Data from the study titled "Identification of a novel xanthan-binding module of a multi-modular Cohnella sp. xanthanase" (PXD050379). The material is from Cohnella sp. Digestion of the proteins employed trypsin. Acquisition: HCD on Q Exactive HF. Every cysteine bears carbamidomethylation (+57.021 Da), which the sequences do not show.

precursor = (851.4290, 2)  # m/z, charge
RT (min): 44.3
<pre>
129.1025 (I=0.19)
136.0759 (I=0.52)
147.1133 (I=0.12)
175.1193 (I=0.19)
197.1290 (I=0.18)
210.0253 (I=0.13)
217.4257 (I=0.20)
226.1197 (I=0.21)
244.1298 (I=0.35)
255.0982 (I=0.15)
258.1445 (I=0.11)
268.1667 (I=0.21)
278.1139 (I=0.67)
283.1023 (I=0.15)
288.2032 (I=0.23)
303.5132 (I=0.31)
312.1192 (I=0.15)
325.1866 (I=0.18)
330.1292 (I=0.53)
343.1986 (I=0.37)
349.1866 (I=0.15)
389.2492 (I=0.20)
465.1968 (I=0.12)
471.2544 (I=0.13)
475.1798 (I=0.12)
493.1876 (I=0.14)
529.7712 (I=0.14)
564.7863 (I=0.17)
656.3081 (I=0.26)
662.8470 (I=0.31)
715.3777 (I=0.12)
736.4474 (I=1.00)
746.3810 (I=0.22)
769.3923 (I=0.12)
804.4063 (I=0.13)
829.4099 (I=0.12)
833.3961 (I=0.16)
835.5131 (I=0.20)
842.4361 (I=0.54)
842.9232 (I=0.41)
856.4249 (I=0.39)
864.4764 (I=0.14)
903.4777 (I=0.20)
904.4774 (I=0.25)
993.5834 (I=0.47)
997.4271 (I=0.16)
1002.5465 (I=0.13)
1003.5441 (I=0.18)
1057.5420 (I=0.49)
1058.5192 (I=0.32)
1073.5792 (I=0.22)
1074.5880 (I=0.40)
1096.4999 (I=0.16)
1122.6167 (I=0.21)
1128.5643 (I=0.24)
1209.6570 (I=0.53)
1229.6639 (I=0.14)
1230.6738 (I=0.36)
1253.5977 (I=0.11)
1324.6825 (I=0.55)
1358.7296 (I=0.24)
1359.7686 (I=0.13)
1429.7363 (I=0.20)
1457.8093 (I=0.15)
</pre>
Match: [Acetyl]-TEGYSEGTVPLHTLR
Match confidence: probable
Other possibilities: n/a
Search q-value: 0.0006; Observed mass: 1700.843 Da
Peaks accounted for:
<pre>
129.1025 (I=0.19) ?
136.0759 (I=0.52) immonium Y
147.1133 (I=0.12) ?
175.1193 (I=0.19) y1
197.1290 (I=0.18) ?
210.0253 (I=0.13) ?
217.4257 (I=0.20) ?
226.1197 (I=0.21) ?
244.1298 (I=0.35) ?
255.0982 (I=0.15) b2-H2O
258.1445 (I=0.11) internal GTV
268.1667 (I=0.21) ?
278.1139 (I=0.67) ?
283.1023 (I=0.15) ?
288.2032 (I=0.23) y2
303.5132 (I=0.31) ?
312.1192 (I=0.15) b3-H2O
325.1866 (I=0.18) ?
330.1292 (I=0.53) b3
343.1986 (I=0.37) ?
349.1866 (I=0.15) ?
389.2492 (I=0.20) y3
465.1968 (I=0.12) a4
471.2544 (I=0.13) ?
475.1798 (I=0.12) b4-H2O
493.1876 (I=0.14) b4
529.7712 (I=0.14) ?
564.7863 (I=0.17) ?
656.3081 (I=0.26) ?
662.8470 (I=0.31) ?
715.3777 (I=0.12) y13 2+
736.4474 (I=1.00) y6
746.3810 (I=0.22) ?
769.3923 (I=0.12) ?
804.4063 (I=0.13) ?
829.4099 (I=0.12) ?
833.3961 (I=0.16) ?
835.5131 (I=0.20) y7
842.4361 (I=0.54) ?
842.9232 (I=0.41) p-NH3 2+
856.4249 (I=0.39) ?
864.4764 (I=0.14) ?
903.4777 (I=0.20) ?
904.4774 (I=0.25) ?
993.5834 (I=0.47) y9
997.4271 (I=0.16) ?
1002.5465 (I=0.13) ?
1003.5441 (I=0.18) ?
1057.5420 (I=0.49) ?
1058.5192 (I=0.32) ?
1073.5792 (I=0.22) ?
1074.5880 (I=0.40) ?
1096.4999 (I=0.16) ?
1122.6167 (I=0.21) y10
1128.5643 (I=0.24) ?
1209.6570 (I=0.53) y11
1229.6639 (I=0.14) ?
1230.6738 (I=0.36) ?
1253.5977 (I=0.11) ?
1324.6825 (I=0.55) ?
1358.7296 (I=0.24) ?
1359.7686 (I=0.13) ?
1429.7363 (I=0.20) y13
1457.8093 (I=0.15) ?
</pre>